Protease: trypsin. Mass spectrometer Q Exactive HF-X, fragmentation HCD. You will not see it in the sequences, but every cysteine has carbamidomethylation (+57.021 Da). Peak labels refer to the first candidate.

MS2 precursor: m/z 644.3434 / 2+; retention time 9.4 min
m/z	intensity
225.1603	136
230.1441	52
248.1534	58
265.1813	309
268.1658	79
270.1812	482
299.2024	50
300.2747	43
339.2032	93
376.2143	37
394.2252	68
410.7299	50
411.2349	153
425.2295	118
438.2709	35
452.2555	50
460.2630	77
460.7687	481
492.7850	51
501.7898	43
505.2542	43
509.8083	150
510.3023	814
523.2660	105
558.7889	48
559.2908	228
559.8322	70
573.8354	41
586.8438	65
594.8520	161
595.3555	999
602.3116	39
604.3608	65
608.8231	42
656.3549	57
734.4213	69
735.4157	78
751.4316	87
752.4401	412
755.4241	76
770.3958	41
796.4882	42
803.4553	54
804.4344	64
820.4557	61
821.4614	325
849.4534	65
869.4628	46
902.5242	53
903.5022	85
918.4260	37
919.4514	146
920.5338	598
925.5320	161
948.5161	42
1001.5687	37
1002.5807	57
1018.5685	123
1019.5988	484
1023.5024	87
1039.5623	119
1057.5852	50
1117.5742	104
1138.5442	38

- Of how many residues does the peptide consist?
  11 residues in total.

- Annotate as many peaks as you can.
  265.1813  y2 +NK[+4.0251]
394.2252  y3 +E
523.2660  y4 +E
752.4401  y6 +PK[+4.0251]
1117.5742  y9 +VVS[+79.9663]
559.2908  y9^2
608.8231  y10^2 +V
270.1812  b3 +AVV
1023.5024  b9
248.1534  y2-NH3
376.2143  y3-H2O
505.2542  y4-H2O
734.4213  y6-H2O
735.4157  y6-NH3
821.4614  y7-H3PO4
411.2349  y7-H3PO4^2
920.5338  y8-H3PO4
460.7687  y8-H3PO4^2
1019.5988  y9-H3PO4
510.3023  y9-H3PO4^2
559.8322  y10-H3PO4^2
438.2709  b5-H3PO4
796.4882  b8-H3PO4
925.5320  b9-H3PO4
1039.5623  b10-H3PO4
595.3555  prec-H3PO4^2
602.3116  PK[+4.0251]EEN internal

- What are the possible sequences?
  AVVVS[+79.9663]PK[+4.0251]EENK[+4.0251] (confident)

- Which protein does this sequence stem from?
  Cyclin-K (CCNK, O75909), residues 336 to 346.

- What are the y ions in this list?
  y2, y3, y4, y6, y9 and y10.

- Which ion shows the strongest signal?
  The peak at m/z 595.3555 is prec-H3PO4^2: the whole peptide after loss of phosphoric acid.

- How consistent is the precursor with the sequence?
  The computed m/z is 644.3434; the error is therefore 0.0 ppm.